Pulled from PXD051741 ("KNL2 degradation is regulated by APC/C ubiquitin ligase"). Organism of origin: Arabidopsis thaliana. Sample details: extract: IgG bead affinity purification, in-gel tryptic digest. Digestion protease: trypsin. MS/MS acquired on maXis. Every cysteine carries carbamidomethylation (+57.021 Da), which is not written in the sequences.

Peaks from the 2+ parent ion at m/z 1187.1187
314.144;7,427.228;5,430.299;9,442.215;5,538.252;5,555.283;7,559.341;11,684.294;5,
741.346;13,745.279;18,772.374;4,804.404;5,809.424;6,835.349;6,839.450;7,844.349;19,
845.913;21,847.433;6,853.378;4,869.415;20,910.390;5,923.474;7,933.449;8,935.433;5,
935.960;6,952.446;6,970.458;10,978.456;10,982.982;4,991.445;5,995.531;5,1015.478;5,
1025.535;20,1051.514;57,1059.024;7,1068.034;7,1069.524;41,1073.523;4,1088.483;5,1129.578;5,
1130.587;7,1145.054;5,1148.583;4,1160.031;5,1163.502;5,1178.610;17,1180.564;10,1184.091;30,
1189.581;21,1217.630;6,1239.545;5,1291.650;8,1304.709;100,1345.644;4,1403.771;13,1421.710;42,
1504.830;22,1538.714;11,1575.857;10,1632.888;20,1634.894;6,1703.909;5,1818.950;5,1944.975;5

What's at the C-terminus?
K, that is, lysine.

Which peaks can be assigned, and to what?
b3 314.144, b4 427.228, y4 430.299, b5-NH3 538.252, b5 555.283, y5 559.341, b7 741.346, b9 869.415, b10-H2O 952.446, b10 970.458, b11-H2O 1051.514, b11 1069.524, b12-H2O 1148.583, precursor-NH3 2+ 1178.610, y12 1304.709, y13 1403.771, y14 1504.830, y15 1575.857, y16 1632.888, y17 1703.909, y18 1818.950

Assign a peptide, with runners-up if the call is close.
* NQALQDAGATVPTSFEALEVAIK (99%)

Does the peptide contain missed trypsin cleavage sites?
No.

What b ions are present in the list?
b3, b4, b5, b7, b9, b10 and b11.

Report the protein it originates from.
ATP-citrate synthase beta chain protein 1 (ACLB-1, Q9C522), residues 289 to 311 (not unique: other genes encoding it, 1).

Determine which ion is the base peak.
m/z 1304.709, ion y12, the last 12 residues (PTSFEALEVAIK), charge 1+.